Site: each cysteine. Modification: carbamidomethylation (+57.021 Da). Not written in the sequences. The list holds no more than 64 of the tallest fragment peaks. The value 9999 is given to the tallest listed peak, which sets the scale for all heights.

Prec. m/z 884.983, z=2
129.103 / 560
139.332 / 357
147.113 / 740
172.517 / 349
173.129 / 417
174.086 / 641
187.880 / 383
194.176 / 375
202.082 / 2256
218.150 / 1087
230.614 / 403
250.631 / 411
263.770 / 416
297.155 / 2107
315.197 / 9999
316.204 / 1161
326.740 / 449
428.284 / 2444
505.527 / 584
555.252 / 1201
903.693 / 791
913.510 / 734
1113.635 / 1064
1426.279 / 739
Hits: {"NSLNQVSLWDAIIPAK": "fairly confident"}
PTMs: none | Monoisotopic mass: 1767.9519 Da | Share of listed intensity explained: 73% | Observed mass: 1767.951 Da | Residues the ladder does not order: N1-S2, L3-V6, S7-L8, W9-I12
Fragment assignments:
129.103	y1-18
147.113	y1
174.086	a2
202.082	b2
218.150	y2
297.155	b3-18
315.197	y3
428.284	y4
913.510	y8
1113.635	y10

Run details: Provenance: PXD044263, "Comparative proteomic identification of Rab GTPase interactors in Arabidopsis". The sample was obtained from Arabidopsis thaliana. The study sought candidate interactors of post-Golgi Rab GTPases in Arabidopsis roots. GFP-tagged RAB-A5c, RAB-A2a and RAB-G3f were pulled down with anti-GFP beads from crosslinked microsomes, with untagged wild-type Col-0 plants as control, about three replicates per line. Interactor lists were ranked by comparing the proteomes. Recorded for this sample: strain: Col-0; material: roots; treatment: naphthyl acetic acid; dose: 5 µM; time: 3 days after treatment (17 days growth); medium: 0.3x Murashige and Skoog, 1% sucrose, liquid; extract: anti-GFP co-immunoprecipitation of crosslinked microsomes. The protein sample was treated with trypsin for digestion. The experiment used Q Exactive as its mass spectrometer.